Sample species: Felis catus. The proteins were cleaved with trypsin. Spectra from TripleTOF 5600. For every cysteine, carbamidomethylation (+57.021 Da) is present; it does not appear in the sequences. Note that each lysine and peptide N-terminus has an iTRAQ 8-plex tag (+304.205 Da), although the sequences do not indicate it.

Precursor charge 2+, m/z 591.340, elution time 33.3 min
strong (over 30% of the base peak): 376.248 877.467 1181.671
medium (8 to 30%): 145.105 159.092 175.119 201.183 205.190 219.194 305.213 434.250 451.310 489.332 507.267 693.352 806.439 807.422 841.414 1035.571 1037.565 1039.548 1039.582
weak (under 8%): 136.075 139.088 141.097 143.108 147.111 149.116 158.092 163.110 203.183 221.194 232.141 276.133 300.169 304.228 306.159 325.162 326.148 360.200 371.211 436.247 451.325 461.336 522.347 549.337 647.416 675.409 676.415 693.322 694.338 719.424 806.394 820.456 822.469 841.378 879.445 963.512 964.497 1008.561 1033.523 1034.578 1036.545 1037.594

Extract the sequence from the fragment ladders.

Since the precursor at m/z 591.340 has charge 2+, its neutral mass is 1180.665 Da.

We read the y series from the C-terminus, starting from water plus a proton (19.018):
y1 175.119: +156.101 = R
y2 232.141: +57.022 = G
y3 360.200: +128.059 = Q
y4 507.267: +147.067 = F
y5 693.352: +186.085 = W
y6 806.439: +113.087 = L/I
Mass difference, last y ion to MH+: 375.23 = A with the terminal +304.21

b series, N-terminal residue first, counted from a proton (1.007):
b1 376.248: +375.241 = A with the terminal +304.21
b2 489.332: +113.084 = L/I
b3 675.409: +186.077 = W
b4 822.469: +147.060 = F
Last b -> MH+ - H2O (whole peptide): 341.19 = a gap, not read here

The peptide assignment is ALWFQGR, for which the calculated mass is 1180.666 Da. The masses do not tell L from I, so that choice is not read from the ladders.

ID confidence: 99%
Interpreted peaks: 158.092 (y1-NH3); 159.092 (imm. W); 175.119 (y1); 232.141 (y2); 305.213 (intact tag); 360.200 (y3); 376.248 (b1); 461.336 (a2); 489.332 (b2); 507.267 (y4); 647.416 (a3); 675.409 (b3); 693.352 (y5); 806.439 (y6); 822.469 (b4); 1181.671 (p)